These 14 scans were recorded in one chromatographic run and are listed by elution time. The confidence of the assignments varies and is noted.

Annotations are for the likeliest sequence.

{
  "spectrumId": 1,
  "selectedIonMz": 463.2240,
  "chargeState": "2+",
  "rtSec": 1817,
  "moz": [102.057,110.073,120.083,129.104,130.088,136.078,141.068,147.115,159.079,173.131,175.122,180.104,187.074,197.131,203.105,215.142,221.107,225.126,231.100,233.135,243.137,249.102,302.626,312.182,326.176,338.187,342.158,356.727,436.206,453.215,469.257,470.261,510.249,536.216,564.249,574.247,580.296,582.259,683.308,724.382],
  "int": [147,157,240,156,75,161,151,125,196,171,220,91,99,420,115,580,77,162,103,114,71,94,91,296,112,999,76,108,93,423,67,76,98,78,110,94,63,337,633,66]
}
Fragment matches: 102.057 = a(1); 136.078 = immonium Y; 175.122 = y(1); 203.105 = internal-TE-CO; 215.142 = a(2); 225.126 = b(2)-H2O; 231.100 = internal-TE; 243.137 = b(2); 326.176 = b(3)-H2O; 338.187 = y(2); 342.158 = y(5)++; 453.215 = y(3); 564.249 = y(4)-H2O; 582.259 = y(4); 683.308 = y(5)
Peptide: ELTEDYR (probable, 90%)

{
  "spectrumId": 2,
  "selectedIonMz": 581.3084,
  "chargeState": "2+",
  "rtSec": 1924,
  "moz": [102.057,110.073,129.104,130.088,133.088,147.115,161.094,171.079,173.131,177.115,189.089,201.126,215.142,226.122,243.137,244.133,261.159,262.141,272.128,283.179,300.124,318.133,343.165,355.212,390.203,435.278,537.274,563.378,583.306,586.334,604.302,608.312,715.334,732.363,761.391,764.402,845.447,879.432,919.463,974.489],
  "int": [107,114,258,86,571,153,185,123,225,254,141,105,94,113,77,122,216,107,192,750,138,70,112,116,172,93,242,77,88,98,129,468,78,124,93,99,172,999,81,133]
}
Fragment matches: no ion series assigned
Peptide: unidentified

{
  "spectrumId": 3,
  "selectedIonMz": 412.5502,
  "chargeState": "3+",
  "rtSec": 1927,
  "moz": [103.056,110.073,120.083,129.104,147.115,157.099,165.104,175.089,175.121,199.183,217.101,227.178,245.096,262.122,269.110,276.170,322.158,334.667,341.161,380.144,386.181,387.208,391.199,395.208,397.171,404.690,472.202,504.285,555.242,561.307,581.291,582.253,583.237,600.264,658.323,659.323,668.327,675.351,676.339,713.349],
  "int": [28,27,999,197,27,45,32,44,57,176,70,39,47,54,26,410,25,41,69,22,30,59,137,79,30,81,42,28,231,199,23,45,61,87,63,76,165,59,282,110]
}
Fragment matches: no ion series assigned
Peptide: none found

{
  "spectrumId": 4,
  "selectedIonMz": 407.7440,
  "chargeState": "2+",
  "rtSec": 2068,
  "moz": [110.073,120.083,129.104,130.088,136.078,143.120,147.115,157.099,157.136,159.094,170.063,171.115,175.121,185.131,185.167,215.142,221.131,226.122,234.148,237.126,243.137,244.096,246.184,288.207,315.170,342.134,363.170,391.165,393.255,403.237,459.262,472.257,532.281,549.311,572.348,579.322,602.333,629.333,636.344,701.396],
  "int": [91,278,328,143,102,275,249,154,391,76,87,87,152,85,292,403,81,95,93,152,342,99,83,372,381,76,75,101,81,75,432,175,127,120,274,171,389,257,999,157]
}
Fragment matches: no ion series assigned
Peptide: no reliable match

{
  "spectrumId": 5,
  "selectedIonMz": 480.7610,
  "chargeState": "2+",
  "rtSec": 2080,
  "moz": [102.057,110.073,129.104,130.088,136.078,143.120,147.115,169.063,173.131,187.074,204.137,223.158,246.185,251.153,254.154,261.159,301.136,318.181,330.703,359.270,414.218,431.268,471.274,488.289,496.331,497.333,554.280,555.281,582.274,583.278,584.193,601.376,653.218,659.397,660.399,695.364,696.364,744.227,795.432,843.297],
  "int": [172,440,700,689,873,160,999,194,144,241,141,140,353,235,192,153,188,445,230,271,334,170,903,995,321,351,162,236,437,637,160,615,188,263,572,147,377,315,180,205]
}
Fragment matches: 130.088 = y(1)-NH3; 147.115 = y(1); 173.131 = a(2); 204.137 = y(2); 318.181 = y(3); 554.280 = b(5)-H2O
Peptide: SLEEIANGK (possible, 40%)

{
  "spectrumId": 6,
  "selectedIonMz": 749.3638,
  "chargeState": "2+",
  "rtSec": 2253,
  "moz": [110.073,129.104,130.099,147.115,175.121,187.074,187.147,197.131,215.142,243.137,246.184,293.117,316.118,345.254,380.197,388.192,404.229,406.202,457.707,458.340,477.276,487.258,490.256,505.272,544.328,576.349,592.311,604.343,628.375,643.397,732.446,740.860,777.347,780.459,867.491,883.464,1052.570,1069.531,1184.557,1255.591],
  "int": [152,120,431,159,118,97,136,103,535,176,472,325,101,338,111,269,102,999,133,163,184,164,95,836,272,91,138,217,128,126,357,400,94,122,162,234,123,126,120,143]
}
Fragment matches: 129.104 = y(1)-H2O; 147.115 = y(1); 215.142 = a(2); 243.137 = b(2); 740.860 = prec-NH3++; 1069.531 = y(10); 1184.557 = y(11); 1255.591 = y(12)
Peptide: EIADNASDYTTVAK (likely, 75%)

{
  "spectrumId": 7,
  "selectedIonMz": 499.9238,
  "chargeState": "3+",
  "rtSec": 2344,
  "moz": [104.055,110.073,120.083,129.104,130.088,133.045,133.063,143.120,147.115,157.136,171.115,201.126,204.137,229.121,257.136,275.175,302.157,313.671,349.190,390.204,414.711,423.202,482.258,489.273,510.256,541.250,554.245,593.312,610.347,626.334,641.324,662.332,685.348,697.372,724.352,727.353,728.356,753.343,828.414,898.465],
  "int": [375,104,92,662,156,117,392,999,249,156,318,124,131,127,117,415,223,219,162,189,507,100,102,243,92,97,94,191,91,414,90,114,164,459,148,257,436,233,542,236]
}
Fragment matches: no ion series assigned
Peptide: not identified

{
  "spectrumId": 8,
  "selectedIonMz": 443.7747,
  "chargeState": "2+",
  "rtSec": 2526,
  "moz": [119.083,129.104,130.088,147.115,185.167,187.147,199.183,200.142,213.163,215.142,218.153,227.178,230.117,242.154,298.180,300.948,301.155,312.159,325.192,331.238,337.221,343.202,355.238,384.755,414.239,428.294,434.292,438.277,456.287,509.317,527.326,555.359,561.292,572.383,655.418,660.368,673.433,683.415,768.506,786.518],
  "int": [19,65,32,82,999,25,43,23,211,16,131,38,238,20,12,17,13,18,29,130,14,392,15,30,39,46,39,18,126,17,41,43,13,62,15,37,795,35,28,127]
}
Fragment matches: no ion series assigned
Peptide: no reliable match

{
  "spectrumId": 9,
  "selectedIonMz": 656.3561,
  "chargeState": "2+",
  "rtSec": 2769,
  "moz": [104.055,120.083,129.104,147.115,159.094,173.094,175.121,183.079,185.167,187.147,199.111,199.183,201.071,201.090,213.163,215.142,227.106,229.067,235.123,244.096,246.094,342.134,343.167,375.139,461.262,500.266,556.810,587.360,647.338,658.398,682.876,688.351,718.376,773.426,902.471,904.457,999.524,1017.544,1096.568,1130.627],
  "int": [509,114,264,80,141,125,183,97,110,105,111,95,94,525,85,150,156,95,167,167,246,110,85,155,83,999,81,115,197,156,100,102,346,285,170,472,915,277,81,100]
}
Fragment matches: no ion series assigned
Peptide: unassigned

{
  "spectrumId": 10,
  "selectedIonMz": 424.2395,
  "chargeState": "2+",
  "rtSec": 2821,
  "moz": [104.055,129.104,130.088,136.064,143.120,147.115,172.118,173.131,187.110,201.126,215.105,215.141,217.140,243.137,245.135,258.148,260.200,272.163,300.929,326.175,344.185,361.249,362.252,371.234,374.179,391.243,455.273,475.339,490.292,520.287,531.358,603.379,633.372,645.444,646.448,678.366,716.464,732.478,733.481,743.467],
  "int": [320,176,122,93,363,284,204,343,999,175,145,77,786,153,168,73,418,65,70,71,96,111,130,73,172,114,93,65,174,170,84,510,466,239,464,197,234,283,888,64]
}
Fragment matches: 104.055 = immonium M; 129.104 = y(1)-H2O; 130.088 = y(1)-NH3; 147.115 = y(1); 187.110 = a(2); 215.105 = b(2); 260.200 = y(2); 374.179 = internal-IEM; 391.243 = y(3); 520.287 = y(4); 633.372 = y(5)
Peptide: DVIEMIK (probable, 90%)

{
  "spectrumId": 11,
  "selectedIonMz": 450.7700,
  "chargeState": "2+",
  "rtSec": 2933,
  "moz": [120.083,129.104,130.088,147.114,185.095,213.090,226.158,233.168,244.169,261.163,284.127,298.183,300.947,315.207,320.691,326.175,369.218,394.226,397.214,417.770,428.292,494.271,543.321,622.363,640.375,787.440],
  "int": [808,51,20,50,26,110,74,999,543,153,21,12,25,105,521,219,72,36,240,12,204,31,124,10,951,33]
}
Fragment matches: 120.083 = immonium F; 129.104 = y(1)-H2O; 130.088 = y(1)-NH3; 147.114 = y(1); 185.095 = internal-PD-CO; 213.090 = internal-PD; 226.158 = y(2)-H2O; 233.168 = a(2); 244.169 = y(2); 261.163 = b(2); 298.183 = y(3)-NH3; 315.207 = y(3); 320.691 = y(6)++; 326.175 = internal-PDL; 394.226 = y(7)++; 397.214 = internal-PDLA; 428.292 = y(4); 494.271 = internal-PDLAP; 543.321 = y(5); 622.363 = y(6)-H2O; 640.375 = y(6); 787.440 = y(7)
Peptide: LFPDLAPK (confident, 99%)

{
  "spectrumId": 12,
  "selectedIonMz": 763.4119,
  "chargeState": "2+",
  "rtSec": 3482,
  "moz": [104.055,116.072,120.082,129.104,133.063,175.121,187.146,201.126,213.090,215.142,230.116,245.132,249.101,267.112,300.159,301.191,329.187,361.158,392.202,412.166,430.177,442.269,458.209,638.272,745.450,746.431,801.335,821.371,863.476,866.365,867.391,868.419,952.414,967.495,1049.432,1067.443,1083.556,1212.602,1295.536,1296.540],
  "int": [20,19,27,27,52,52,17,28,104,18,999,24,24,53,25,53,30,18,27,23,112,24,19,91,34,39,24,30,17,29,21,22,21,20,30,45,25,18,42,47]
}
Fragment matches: 120.082 = immonium F; 175.121 = y(1); 201.126 = b(2); 863.476 = y(7); 1083.556 = y(9); 1212.602 = y(10)
Peptide: VTIEGYVFDVEVR (likely, 65%)

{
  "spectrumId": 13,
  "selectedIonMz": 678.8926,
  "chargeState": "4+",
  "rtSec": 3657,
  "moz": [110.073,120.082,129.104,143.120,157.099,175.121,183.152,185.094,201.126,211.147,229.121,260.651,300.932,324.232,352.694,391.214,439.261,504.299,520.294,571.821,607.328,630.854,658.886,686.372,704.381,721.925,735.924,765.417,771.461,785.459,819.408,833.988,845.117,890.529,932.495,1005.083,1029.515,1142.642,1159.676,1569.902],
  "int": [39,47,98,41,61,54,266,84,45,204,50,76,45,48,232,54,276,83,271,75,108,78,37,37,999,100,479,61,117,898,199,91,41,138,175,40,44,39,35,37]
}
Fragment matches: no ion series assigned
Peptide: unknown

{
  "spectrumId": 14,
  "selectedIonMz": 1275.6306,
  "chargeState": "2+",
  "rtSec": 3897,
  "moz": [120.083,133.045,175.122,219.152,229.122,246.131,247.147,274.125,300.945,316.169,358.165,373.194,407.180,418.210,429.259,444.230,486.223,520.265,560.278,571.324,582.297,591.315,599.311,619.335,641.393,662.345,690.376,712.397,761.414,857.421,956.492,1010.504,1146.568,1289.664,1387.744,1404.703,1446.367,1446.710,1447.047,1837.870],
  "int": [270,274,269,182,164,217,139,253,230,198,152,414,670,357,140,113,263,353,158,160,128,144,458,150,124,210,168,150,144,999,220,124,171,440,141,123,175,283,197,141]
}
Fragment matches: no ion series assigned
Peptide: no reliable match

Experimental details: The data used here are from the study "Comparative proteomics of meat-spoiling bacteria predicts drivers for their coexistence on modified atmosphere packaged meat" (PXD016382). Sample details: material: bacterial cells; medium: meat simulation medium; time: exponential growth phase. The peptides come from proteins digested with trypsin. Instrument and fragmentation method: Q Exactive HF-X, HCD.